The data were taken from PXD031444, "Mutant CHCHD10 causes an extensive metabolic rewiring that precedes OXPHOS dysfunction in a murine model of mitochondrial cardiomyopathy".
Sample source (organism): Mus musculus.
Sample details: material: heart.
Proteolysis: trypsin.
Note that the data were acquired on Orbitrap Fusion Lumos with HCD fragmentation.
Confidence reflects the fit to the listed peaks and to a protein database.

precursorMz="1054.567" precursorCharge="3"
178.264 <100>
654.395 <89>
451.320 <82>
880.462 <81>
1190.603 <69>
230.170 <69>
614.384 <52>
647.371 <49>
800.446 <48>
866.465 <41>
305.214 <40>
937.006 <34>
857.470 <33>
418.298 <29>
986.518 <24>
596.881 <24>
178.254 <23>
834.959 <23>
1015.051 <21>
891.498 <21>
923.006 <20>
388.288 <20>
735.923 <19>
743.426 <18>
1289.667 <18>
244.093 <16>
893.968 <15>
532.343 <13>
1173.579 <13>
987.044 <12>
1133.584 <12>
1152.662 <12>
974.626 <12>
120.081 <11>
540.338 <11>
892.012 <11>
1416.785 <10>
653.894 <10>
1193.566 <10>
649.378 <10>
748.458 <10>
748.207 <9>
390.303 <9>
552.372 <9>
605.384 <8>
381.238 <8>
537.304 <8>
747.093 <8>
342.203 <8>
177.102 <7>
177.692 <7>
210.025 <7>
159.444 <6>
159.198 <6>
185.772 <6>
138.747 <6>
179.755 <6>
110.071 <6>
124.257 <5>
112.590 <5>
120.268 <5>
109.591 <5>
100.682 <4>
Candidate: [+304.2071]-LNDK[+304.2071]LDYEC[+57.0215]LVGFENEYK[+304.2071] (confidence 99%)
Mods: a TMTpro tag on the N-terminus, a TMTpro tag on K4, carbamidomethylation on C9 and a TMTpro tag on K18
Theoretical neutral mass: 3160.6572 Da
Cleavages seen: 17 of 17
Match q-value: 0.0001
Observed mass: 3160.679 Da
Peak assignments: 120.08 imm F; 244.09 internal EN; 305.21 tag ion; 390.30 a1; 418.30 b1; 451.32 y1; 532.34 b2; 540.34 b4^2+; 596.88 b5^2+; 614.38 y2; 647.37 b3; 654.40 b6^2+; 735.92 b7^2+; 743.43 y3; 800.45 b8^2+; 857.47 y4; 880.46 b9^2+; 937.01 b10^2+; 986.52 y5; 1015.05 b12^2+; 1133.58 y6; 1173.58 y7-NH3; 1190.60 y7; 1289.67 y8